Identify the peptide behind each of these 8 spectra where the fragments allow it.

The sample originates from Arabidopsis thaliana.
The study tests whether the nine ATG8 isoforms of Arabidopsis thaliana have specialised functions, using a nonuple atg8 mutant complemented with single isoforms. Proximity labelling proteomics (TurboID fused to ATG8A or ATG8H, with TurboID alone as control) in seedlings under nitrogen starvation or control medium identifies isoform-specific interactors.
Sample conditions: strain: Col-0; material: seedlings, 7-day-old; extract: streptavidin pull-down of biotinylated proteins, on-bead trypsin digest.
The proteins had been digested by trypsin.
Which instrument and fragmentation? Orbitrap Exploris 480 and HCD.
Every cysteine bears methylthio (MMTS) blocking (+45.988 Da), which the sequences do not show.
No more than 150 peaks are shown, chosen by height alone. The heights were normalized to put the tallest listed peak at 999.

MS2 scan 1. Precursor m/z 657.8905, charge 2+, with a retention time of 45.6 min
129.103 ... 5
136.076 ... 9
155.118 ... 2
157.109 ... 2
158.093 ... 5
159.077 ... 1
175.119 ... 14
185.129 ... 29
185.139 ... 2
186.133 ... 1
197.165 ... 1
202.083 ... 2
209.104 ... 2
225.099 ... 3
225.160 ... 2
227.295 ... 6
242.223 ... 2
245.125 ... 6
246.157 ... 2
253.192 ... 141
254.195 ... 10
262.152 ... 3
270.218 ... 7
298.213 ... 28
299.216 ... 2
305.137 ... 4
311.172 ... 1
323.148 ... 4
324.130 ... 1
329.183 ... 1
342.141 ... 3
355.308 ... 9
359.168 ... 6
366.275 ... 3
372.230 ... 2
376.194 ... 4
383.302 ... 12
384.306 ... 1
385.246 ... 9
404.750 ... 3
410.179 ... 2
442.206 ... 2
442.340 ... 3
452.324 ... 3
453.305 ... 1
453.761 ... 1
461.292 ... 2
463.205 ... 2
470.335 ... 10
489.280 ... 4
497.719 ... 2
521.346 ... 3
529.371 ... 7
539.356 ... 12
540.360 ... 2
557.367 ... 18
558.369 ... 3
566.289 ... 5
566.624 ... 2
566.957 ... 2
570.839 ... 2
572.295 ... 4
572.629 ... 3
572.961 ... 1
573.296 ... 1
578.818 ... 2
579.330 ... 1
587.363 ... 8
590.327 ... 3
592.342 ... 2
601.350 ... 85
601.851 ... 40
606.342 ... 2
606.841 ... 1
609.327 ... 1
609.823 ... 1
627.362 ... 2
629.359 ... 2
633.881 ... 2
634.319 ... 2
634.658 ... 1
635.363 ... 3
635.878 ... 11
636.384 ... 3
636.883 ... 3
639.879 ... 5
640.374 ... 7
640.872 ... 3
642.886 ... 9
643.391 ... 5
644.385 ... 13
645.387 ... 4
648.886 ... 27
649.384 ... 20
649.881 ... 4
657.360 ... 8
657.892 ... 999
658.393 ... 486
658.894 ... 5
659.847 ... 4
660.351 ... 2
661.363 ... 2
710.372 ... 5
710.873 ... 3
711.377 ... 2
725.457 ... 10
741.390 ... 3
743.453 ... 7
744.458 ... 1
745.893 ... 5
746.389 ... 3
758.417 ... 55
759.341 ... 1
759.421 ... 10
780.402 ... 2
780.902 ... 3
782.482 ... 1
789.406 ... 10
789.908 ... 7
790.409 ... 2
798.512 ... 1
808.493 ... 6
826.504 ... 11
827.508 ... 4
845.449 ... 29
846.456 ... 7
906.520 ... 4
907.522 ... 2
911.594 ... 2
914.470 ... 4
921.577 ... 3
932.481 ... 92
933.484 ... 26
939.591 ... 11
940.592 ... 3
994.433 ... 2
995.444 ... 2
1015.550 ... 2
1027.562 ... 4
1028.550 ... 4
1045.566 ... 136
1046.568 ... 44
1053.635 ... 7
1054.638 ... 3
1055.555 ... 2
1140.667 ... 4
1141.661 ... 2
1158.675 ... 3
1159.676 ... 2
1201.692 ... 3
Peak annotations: nothing assigned
Rank 1: not identified

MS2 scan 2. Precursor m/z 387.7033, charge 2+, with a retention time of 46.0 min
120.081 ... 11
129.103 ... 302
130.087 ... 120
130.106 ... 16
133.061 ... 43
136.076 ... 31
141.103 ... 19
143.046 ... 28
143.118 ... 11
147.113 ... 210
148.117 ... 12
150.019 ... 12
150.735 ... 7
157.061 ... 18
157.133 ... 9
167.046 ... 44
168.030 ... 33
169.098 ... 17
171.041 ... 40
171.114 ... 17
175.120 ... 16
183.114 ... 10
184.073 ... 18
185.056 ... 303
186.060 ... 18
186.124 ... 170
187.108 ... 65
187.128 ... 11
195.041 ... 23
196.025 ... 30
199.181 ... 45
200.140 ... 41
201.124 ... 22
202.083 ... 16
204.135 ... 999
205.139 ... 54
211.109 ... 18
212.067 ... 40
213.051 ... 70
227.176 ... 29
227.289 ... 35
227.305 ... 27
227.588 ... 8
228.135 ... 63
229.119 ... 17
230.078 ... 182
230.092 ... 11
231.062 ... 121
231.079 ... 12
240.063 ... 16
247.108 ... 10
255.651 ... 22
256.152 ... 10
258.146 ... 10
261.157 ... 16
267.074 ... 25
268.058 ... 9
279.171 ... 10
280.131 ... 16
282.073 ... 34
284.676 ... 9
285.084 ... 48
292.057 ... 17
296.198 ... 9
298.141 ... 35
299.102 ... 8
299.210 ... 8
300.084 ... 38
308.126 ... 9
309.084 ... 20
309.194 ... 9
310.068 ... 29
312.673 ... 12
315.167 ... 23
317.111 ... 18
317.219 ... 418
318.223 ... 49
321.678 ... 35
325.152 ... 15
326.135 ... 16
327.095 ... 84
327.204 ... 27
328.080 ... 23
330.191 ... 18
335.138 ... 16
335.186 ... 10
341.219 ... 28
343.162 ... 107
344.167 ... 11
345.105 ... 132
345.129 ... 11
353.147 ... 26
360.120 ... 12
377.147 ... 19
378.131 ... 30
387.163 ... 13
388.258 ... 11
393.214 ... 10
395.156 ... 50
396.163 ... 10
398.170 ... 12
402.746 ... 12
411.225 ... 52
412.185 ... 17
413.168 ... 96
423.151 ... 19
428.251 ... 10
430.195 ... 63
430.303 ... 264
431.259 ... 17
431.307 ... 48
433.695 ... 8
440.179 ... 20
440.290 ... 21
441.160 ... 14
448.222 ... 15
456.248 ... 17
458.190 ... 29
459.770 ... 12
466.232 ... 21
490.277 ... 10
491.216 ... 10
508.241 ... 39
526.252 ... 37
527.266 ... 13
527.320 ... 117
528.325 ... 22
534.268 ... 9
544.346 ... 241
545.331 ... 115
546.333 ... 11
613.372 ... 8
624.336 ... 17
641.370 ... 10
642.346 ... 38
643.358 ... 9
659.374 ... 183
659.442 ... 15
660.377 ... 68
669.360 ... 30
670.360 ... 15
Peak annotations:
204.135,y2+
129.103,y1-H2O+
147.113,y1+
659.374,y6+
230.078,b2+
186.124,y2-H2O+
130.087,y1-NH3+
527.320,y5-H2O+
545.331,y5+
343.162,b3+
213.051,b2-NH3+
660.377,y6+ isotope
187.108,y2-NH3+
205.139,y2+ isotope
212.067,b2-H2O+
642.346,y6-NH3+
321.678,y6-NH3++
341.219,internal NIL
315.167,a3+
528.325,y5-H2O+ isotope
330.191,y6++
456.248,b4+
326.135,b3-NH3+
130.106,y1-H2O+ isotope
202.083,a2+
325.152,b3-H2O+
148.117,y1+ isotope
231.079,b2+ isotope
187.128,y2-H2O+ isotope
546.333,y5+ isotope
344.167,b3+ isotope
641.370,y6-H2O+
428.251,a4+
Rank 1: DNILDGK (medium, 80%)

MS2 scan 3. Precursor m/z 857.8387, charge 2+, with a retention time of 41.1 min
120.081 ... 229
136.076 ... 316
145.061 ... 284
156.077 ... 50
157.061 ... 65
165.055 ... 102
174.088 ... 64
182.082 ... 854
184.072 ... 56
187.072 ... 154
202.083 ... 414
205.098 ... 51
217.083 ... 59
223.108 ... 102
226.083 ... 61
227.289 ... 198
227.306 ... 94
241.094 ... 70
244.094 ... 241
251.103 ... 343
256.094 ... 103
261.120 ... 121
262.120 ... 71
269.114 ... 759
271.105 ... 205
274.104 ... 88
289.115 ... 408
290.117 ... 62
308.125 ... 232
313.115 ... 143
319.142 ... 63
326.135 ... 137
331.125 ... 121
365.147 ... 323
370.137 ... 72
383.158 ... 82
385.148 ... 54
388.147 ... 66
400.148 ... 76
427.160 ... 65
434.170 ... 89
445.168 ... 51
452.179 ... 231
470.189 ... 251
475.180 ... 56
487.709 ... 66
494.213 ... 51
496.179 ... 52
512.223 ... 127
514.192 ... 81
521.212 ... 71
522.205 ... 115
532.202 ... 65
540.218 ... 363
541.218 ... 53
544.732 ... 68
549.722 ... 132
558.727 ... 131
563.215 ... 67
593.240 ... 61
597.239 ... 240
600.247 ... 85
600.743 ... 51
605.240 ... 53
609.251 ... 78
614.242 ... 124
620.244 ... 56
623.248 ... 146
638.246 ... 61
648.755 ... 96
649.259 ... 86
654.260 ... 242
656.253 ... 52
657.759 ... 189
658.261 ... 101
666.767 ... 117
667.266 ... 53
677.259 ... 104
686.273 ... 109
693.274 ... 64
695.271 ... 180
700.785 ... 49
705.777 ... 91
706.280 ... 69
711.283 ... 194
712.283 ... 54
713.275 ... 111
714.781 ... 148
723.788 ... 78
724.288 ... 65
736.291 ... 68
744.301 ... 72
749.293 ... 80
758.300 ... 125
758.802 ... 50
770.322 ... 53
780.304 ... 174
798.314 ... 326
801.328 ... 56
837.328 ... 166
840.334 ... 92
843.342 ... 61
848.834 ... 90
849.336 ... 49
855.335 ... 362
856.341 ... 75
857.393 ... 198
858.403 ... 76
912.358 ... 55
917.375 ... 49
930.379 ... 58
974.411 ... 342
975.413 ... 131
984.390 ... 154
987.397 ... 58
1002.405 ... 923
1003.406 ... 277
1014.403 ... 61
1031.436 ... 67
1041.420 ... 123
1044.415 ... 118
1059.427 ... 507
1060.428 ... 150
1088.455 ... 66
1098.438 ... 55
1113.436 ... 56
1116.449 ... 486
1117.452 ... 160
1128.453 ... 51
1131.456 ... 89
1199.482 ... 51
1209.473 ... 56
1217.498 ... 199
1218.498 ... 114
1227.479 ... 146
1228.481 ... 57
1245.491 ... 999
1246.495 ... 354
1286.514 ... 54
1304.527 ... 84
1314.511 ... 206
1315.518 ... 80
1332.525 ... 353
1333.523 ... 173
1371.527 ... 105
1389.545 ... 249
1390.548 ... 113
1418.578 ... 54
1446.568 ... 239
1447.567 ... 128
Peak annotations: nothing assigned
Rank 1: no peptide assigned

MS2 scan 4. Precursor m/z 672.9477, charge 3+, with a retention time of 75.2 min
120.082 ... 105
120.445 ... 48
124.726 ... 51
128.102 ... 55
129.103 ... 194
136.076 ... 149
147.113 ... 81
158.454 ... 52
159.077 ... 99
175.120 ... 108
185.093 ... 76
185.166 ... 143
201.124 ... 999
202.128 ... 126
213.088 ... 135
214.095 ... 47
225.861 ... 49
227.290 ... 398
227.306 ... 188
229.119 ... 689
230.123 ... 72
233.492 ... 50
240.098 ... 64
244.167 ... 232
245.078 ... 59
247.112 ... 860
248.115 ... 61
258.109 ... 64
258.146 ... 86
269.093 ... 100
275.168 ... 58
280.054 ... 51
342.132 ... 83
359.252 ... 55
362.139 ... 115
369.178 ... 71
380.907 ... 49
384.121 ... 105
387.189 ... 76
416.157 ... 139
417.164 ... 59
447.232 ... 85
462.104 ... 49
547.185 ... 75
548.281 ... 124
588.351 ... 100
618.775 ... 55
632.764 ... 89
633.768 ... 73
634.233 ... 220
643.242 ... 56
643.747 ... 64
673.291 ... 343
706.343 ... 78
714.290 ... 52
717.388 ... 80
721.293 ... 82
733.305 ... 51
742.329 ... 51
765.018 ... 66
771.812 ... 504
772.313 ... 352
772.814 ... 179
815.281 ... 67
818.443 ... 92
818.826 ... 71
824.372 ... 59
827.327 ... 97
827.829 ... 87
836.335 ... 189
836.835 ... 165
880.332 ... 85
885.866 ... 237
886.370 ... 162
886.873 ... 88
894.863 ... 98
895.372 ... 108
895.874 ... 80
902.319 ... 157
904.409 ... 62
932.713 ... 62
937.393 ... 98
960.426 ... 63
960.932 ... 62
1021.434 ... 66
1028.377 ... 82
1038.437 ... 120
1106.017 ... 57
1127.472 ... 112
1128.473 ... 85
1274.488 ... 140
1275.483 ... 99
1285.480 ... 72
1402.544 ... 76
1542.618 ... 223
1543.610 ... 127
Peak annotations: nothing assigned
Rank 1: not identified

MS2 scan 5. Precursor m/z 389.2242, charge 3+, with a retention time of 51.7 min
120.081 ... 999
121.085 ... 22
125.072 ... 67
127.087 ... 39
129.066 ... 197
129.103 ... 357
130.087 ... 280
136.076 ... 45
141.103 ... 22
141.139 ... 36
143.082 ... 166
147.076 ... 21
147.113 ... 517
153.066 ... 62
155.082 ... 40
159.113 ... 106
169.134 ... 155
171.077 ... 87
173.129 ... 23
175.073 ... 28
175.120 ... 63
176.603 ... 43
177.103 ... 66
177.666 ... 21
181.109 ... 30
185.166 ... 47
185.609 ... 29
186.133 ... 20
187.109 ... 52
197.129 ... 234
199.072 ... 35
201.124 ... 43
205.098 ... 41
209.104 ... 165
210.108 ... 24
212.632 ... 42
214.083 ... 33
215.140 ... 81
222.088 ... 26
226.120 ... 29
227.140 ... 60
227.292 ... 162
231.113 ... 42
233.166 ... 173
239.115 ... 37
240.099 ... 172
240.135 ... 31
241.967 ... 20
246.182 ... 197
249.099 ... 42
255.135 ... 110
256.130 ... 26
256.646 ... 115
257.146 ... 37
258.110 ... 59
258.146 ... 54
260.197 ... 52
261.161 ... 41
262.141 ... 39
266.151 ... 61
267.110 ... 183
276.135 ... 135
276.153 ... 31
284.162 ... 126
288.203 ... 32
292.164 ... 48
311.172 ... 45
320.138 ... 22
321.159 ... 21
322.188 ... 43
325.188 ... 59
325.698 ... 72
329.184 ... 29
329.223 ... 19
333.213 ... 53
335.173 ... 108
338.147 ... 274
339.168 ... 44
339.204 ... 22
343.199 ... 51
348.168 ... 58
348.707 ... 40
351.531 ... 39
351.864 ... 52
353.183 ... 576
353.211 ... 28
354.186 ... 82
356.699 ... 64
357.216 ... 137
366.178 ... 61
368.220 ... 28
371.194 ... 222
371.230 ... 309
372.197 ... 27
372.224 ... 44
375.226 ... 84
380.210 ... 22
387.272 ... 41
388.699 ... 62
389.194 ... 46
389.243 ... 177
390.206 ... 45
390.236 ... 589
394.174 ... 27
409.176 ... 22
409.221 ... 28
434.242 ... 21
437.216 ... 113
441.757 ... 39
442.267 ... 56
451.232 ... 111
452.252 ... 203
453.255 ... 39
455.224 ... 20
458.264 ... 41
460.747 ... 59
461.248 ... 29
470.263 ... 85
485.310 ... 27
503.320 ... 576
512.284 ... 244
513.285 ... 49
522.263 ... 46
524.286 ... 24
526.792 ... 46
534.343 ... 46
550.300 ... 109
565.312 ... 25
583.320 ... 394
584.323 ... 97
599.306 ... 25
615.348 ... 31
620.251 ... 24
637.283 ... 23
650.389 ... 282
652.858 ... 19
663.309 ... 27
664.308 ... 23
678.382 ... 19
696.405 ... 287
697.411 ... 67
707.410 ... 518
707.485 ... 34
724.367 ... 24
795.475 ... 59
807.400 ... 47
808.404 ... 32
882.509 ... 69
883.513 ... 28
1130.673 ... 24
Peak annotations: nothing assigned
Rank 1: unknown

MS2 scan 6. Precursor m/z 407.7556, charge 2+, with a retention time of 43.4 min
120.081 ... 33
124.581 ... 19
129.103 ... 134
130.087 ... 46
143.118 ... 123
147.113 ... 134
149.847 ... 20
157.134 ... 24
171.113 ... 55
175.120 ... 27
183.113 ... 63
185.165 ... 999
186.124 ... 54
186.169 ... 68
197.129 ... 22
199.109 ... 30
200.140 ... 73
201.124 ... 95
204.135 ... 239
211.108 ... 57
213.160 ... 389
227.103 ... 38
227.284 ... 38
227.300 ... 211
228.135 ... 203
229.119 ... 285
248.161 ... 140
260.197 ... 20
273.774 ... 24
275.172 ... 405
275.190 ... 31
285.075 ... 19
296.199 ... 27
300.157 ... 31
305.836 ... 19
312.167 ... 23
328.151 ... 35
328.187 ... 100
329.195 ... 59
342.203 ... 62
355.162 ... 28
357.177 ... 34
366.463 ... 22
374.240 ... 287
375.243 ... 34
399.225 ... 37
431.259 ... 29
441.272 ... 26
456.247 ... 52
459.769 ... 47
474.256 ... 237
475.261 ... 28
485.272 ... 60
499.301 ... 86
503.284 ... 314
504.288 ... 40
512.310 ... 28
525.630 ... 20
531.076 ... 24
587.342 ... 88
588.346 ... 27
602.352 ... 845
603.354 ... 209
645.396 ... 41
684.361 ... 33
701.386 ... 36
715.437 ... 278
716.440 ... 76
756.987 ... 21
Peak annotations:
185.165,a2+
602.352,y6+
275.172,y3+
213.160,b2+
503.284,y5+
374.240,y4+
229.119,internal VE
715.437,y7+
204.135,y2+
603.354,y6+ isotope
228.135,internal VAG
147.113,y1+
129.103,y1-H2O+
143.118,internal VA-CO
328.187,internal VEV
201.124,internal VE-CO
716.440,y7+ isotope
186.169,a2+ isotope
342.203,internal LVE
485.272,y5-H2O+
211.108,internal VE-H2O
171.113,internal VA
186.124,y2-H2O+
130.087,y1-NH3+
504.288,y5+ isotope
399.225,internal VEVA
357.177,internal EVAG
375.243,y4+ isotope
300.157,internal EVA
441.272,b4+
Rank 1: VLVEVAGK (high, 99%)
PTMs: none | Calculated monoisotopic mass: 813.4960 Da | Error: +0.8 ppm

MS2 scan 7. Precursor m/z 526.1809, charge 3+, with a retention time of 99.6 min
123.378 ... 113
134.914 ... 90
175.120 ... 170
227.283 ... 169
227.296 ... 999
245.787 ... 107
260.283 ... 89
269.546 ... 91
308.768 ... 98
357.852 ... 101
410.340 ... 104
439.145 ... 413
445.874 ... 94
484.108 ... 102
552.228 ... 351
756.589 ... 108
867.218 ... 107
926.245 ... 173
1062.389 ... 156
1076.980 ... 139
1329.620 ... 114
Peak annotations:
439.145,y3+
552.228,y4+
926.245,b7+
175.120,y1+
1062.389,y8+
Rank 1: NCNHFCDVLCDR (fairly high, 90%)
PTMs: only the fixed ones | Calculated monoisotopic mass: 1575.5219 Da | Error: -0.7 ppm

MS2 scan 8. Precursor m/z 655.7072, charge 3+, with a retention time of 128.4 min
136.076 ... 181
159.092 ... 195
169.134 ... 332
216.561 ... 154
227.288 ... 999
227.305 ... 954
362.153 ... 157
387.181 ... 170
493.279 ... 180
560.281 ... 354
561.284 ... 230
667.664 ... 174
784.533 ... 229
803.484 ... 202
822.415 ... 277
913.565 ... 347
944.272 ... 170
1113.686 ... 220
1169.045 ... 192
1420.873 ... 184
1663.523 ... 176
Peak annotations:
913.565,y8+
784.533,y7+
1113.686,y10+
803.484,y15++
Rank 1: LMDPPVAQSIENALIILK (low, 60%)